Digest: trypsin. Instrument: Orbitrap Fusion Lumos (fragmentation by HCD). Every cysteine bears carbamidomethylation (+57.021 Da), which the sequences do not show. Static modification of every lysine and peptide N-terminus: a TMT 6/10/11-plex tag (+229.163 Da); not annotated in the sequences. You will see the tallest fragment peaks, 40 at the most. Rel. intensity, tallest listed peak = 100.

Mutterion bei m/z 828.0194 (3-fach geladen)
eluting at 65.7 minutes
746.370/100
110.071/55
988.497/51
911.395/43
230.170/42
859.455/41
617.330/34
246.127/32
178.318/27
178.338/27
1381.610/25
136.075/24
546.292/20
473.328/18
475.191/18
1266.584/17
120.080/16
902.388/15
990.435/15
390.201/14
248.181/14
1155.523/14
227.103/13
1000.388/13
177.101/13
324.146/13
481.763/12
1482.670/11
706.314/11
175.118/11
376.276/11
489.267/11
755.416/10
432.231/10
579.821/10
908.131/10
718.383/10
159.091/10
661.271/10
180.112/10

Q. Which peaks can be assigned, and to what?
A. 475.19 y4; 661.27 y5; 1000.39 y8; 390.20 b1; 489.27 b2; 546.29 b3; 617.33 b4; 746.37 b5; 859.46 b6; 988.50 b7; 1266.58 b9; 1482.67 b11; 911.40 b14²⁺; 902.39 b14-H2O²⁺; 324.15 internal WH; 110.07 imm. H; 120.08 imm. F; 136.08 imm. Y; 159.09 imm. W; 230.17 intact tag

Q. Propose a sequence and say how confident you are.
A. CVGAELEYDSEHSDWHGFD
Certainty: high

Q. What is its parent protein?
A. Adipose-secreted signaling protein (ADISSP, Q9GZN8), residues 156 to 174.

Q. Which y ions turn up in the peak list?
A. y4, y5 and y8.

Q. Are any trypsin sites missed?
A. No missed cleavages.